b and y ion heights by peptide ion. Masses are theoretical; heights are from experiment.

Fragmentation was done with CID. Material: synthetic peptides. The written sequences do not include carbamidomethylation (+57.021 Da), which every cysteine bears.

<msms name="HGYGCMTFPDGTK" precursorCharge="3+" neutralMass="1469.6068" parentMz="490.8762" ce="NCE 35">
<masses>147.113 195.088 210.608 248.160 259.134 288.105 305.182 332.669 353.625 358.151 383.193 404.149 415.172 420.209 448.713 477.683 517.262 526.210 575.203 583.723 612.234 638.770 662.758 664.330 706.244 765.378 807.291 896.418 954.360</masses>
<heights>5 7 1 3 93 59 80 151 83 9 181 835 23 23 106 305 999 4 378 9 10 4 41 552 189 338 129 48 37</heights>
<label>"y1" "b2" "y4++" "y2" "y5++" "b5++" "y3" "y6++" "b6++" "b3" "y7++" "b7++" "b4" "y4" "y8++" "b8++" "y5" "b9++" "b5" "b10++" "b11++" "y11++" "b12++" "y6" "b6" "y7" "b7" "y8" "b8"</label>
</msms>

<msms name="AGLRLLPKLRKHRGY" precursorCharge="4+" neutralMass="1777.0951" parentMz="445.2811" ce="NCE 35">
<masses>129.066 182.081 198.106 220.791 239.103 242.150 256.171 266.635 272.824 310.519 312.713 321.555 330.682 353.217 361.240 373.589 385.568 395.204 398.251 408.733 416.287 423.263 425.287 461.974 465.275 511.335 512.991 529.323 532.263 533.014 550.686 559.880 569.693 577.849 623.927 624.419 634.391 660.358 690.933 692.457 721.472 770.507 816.459 849.567 929.543 962.651</masses>
<heights>7 13 4 1 2 41 15 7 1 9 41 2 4 8 12 16 519 16 51 8 18 24 15 4 117 119 33 210 23 23 182 21 680 999 6 188 13 11 14 7 1 1 1 2 1 1</heights>
<label>"b2" "y1" "y3++" "y5+++" "y2" "b3" "b5++" "y4++" "y6+++" "y7+++" "b6++" "b9+++" "y5++" "y8+++" "b7++" "b10+++" "y9+++" "y3" "b4" "y6++" "b11+++" "y10+++" "b8++" "b12+++" "y7++" "b5" "y12+++" "y8++" "y4" "b14+++" "y13+++" "b10++" "y14+++" "y9++" "b11++" "b6" "y10++" "y5" "y11++" "b12++" "b7" "b13++" "y6" "b8" "y7" "b9"</label>
</msms>

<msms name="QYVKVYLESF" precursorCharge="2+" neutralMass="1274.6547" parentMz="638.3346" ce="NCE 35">
<masses>253.118 292.129 382.161 391.198 391.216 443.239 447.758 492.774 495.245 512.279 519.293 555.795 574.305 618.361 658.308 757.377 781.424 885.472 894.508 984.540 1023.551 1110.583 1147.603</masses>
<heights>905 118 336 126 126 10 2 38 405 182 61 999 51 128 368 149 203 346 308 377 536 150 7</heights>
<label>"y2" "b2" "y3" "b3" "b6++" "y7++" "b7++" "y8++" "y4" "b8++" "b4" "b9++" "y9++" "b5" "y5" "y6" "b6" "y7" "b7" "y8" "b8" "b9" "y9"</label>
</msms>

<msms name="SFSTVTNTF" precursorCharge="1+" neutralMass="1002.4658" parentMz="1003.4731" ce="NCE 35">
<masses>322.140 381.177 423.187 482.225 522.256 581.293 623.304 682.341 737.346 769.373 838.394</masses>
<heights>11 17 20 160 296 65 187 73 244 135 999</heights>
<label>"b3" "y3" "b4" "y4" "b5" "y5" "b6" "y6" "b7" "y7" "b8"</label>
</msms>

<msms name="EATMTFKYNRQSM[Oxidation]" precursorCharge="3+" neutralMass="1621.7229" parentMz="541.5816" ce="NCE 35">
<masses>166.053 201.087 253.085 269.126 302.135 326.148 381.144 405.197 407.679 433.175 471.727 486.728 534.223 537.245 545.261 595.785 651.288 661.305 681.291 685.830 711.829 729.346 747.347 809.386 814.351 942.446</masses>
<heights>62 15 60 6 12 48 23 11 84 11 182 25 8 1 184 999 136 334 8 12 404 66 10 43 119 2</heights>
<label>"y1" "b2" "y2" "y4++" "b3" "y5++" "y3" "b7++" "y6++" "b4" "y7++" "b8++" "b5" "y4" "y8++" "y9++" "y5" "y10++" "b6" "b11++" "y11++" "b12++" "y12++" "b7" "y6" "y7"</label>
</msms>

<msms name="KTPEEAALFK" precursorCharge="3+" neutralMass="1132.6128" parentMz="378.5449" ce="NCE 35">
<masses>147.113 164.105 204.136 228.626 230.150 239.655 275.173 293.148 294.181 327.203 328.666 339.695 364.185 404.216 407.265 420.727 456.245 478.302 494.261 503.266 549.340 585.288 656.325 678.382 727.362 840.446</masses>
<heights>126 2 89 213 95 309 323 461 349 63 671 121 813 18 908 358 247 999 160 483 529 431 244 155 81 7</heights>
<label>"y1" "b3++" "y3++" "b4++" "b2" "y4++" "y5++" "b5++" "y2" "b3" "b6++" "y6++" "b7++" "y7++" "y3" "b8++" "b4" "y4" "b9++" "y9++" "y5" "b5" "b6" "y6" "b7" "b8"</label>
</msms>